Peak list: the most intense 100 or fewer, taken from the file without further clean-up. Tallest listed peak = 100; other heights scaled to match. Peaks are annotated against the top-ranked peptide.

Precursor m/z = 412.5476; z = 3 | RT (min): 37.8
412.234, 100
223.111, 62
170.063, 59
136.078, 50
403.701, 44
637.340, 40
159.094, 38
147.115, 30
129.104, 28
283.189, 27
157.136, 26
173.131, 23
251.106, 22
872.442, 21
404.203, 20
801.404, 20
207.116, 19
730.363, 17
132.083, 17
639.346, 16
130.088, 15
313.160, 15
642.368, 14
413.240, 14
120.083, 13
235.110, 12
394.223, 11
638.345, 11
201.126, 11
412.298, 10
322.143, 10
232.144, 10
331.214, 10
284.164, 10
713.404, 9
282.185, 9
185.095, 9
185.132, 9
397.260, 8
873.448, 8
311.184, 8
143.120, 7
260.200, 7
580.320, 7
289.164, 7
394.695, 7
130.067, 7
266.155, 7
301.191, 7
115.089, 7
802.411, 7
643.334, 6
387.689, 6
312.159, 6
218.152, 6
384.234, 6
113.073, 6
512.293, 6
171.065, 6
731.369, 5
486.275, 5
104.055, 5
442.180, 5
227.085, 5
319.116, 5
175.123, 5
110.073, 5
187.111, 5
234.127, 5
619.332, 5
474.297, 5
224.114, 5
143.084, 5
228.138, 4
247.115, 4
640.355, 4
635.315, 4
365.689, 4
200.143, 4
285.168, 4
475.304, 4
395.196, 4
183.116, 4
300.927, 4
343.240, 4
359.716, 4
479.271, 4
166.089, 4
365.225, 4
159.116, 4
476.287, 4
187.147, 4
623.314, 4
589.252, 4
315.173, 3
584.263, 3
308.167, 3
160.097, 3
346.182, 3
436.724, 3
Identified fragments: 136.078 [imm. Y], 147.115 [y1], 129.104 [y1-H2O], 173.131 [a2], 872.442 [y8], 801.404 [y7], 730.363 [y6], 130.088 [y1-NH3], 313.160 [y5-H2O++], 201.126 [b2], 322.143 [SYA internal], 397.260 [y3], 873.448 [y8 isotope], 260.200 [y2], 802.411 [y7 isotope], 643.334 [y5], 512.293 [y4], 731.369 [y6 isotope], 104.055 [imm. M], 110.073 [imm. H], 365.689 [y6++], 183.116 [b2-H2O], 346.182 [b3-H2O], 436.724 [y8++]
First choice: ISYAASMDHLK (99%)
Chemical formula: C54H86N14O17S | Matched intensity: 26% | Backbone bonds with an ion: 9 of 10 | Residues the ladder does not order: I1-S2

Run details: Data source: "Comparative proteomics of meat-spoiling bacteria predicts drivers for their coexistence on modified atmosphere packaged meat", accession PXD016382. Sample details: material: bacterial cells; medium: meat simulation medium; time: exponential growth phase. The digesting enzyme was trypsin. Acquisition: HCD on Q Exactive HF-X.